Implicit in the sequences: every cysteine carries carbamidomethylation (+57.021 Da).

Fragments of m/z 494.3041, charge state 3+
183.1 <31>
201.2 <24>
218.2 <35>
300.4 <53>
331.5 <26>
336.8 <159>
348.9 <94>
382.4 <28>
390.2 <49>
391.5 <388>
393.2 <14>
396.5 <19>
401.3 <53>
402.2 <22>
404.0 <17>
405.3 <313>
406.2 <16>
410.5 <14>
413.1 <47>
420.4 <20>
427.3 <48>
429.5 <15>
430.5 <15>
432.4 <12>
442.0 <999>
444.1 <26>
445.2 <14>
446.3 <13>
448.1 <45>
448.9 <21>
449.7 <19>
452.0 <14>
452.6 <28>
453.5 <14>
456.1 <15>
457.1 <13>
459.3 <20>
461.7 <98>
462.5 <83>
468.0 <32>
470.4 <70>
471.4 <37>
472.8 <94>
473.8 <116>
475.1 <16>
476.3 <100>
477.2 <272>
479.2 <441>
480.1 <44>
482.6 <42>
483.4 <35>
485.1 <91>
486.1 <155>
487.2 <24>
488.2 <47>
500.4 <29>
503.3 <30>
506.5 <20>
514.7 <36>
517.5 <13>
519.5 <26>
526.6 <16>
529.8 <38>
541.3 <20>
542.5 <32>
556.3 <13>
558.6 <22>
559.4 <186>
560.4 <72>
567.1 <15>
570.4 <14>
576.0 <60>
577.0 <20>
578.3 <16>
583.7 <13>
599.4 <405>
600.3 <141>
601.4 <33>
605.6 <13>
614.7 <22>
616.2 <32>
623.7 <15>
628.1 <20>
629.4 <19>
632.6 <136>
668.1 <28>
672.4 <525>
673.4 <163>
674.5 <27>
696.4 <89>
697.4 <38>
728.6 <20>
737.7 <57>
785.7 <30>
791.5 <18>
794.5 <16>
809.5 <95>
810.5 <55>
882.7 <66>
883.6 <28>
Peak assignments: y8++ at 442.0, y6 at 672.4, b5 at 599.4, b7++ at 405.3, y5 at 559.4, y6 M+1 at 673.4, y6++ at 336.8, b5 M+1 at 600.3, b11++ at 632.6, b8++ at 461.7, b7 at 809.5, b6++ at 348.9, b6 at 696.4, y5 M+1 at 560.4, b4 at 470.4, y8 at 882.7, b10++ at 576.0, b7 M+1 at 810.5, y4-NH3 at 427.3, b6 M+1 at 697.4, y2 at 218.2, y7 at 785.7, y8 M+1 at 883.6, y9++ at 506.5
First choice: KDLLEPILDLLAK - firm, 99%
Mods: none
Formula: C69H121N15O20
Precursor mass error: -0.5 ppm
Explained intensity: 54%
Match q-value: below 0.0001
Precursor neutral mass: 1479.890 Da

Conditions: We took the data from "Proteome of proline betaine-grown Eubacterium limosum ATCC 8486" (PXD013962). The analysed material came from Eubacterium limosum. Sample conditions: strain: ATCC 8486; material: cells; medium: defined medium with 50 mM proline betaine; treatment: growth substrate proline betaine. The peptides come from proteins digested with trypsin. The spectra were recorded on Orbitrap Fusion. Fragment m/z values are accurate only to about 0.5.